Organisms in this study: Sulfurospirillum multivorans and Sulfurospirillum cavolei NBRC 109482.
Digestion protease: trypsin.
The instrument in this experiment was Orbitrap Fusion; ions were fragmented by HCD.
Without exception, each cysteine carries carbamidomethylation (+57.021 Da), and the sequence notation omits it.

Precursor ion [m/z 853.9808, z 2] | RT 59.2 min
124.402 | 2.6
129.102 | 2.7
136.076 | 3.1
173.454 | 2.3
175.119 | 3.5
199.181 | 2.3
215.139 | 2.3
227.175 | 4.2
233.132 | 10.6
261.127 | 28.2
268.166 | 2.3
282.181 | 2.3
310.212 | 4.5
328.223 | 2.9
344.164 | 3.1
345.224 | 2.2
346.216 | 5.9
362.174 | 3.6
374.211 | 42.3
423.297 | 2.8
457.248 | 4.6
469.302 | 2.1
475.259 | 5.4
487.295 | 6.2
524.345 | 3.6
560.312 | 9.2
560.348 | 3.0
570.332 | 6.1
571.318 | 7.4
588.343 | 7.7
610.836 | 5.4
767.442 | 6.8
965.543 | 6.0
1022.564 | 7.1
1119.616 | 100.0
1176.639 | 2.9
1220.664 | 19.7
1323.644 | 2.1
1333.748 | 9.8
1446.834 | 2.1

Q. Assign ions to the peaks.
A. 175.119 [y1], 199.181 [internal-LL-28], 215.139 [internal-LT], 227.175 [internal-LL], 233.132 [a2], 261.127 [b2], 310.212 [b3-64], 328.223 [internal-LLT], 345.224 [y3], 346.216 [a3], 374.211 [b3], 423.297 [b4-64], 487.295 [b4], 524.345 [b5-64], 560.312 [y11^2+], 560.348 [a5], 570.332 [b5-18], 571.318 [y5], 588.343 [b5], 610.836 [y12^2+], 767.442 [y7], 965.543 [y9], 1022.564 [y10], 1119.616 [y11], 1220.664 [y12], 1333.748 [y13], 1446.834 [y14]

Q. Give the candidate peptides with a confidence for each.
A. M(ox)LLLTPGPTPVPEAVR
Est. probability: 0.99

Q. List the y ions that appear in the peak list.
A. y1, y3, y5, y7, y9, y10, y11, y12, y13 and y14.

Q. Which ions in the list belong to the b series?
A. b2, b3, b4 and b5.

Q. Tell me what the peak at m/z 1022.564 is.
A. m/z 1022.564 corresponds to y10, i.e. the last 10 residues (GPTPVPEAVR), charge 1+.